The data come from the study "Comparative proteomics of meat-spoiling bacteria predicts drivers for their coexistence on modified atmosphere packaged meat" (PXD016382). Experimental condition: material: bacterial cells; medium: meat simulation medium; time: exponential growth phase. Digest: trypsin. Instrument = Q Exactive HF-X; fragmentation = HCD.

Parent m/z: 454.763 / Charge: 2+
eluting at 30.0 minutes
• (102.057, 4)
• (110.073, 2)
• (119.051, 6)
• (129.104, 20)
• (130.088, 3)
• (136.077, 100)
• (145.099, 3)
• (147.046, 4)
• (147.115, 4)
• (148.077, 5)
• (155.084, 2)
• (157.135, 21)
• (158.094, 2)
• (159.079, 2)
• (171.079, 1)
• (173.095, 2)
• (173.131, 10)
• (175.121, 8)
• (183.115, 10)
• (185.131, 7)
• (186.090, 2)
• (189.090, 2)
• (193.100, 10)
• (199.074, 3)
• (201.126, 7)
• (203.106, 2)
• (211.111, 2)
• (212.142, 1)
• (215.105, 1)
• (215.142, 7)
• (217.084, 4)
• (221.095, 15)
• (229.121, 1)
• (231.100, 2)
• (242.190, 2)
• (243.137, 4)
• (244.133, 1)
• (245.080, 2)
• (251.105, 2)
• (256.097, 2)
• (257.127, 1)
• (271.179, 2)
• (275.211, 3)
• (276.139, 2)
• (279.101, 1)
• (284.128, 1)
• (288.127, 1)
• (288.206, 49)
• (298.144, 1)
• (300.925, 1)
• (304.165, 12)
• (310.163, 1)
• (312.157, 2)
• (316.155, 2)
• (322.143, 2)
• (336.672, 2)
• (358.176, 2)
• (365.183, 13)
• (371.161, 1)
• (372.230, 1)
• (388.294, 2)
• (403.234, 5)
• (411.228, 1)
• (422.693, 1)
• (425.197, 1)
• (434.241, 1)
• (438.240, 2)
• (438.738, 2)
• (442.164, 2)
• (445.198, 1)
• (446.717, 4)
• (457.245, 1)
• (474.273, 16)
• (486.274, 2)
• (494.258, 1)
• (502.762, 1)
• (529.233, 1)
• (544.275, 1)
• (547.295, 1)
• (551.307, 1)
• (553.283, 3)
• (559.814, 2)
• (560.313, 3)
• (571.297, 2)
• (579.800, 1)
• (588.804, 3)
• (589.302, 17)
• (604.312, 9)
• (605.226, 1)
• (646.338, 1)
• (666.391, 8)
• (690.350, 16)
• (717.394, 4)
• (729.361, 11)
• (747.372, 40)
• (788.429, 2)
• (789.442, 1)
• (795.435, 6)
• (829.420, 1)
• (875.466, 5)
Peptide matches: {"IEYDLKK": "95%"}
PTMs: none | Monoisotopic mass: 907.5015 Da | Share of listed intensity explained: 28% | Cleavages seen: 5 of 6 | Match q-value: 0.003 | Observed mass: 907.511 Da | Stretches of unproven order: Y3-D4
Interpreted peaks: 147.12: y1 | 275.21: y2 | 388.29: y3 | 666.39: y5 | 795.44: y6 | 243.14: b2 | 129.10: y1-H2O | 130.09: y1-NH3 | 215.14: a2 | 102.06: immonium E | 136.08: immonium Y
Probably mixed in: YGTDADLR [z=2] - 175.12: y1 | 221.10: b2 | 288.21: y2 | 322.14: b3 | 403.23: y3 | 474.27: y4 | 589.30: y5 | 690.35: y6 | 747.37: y7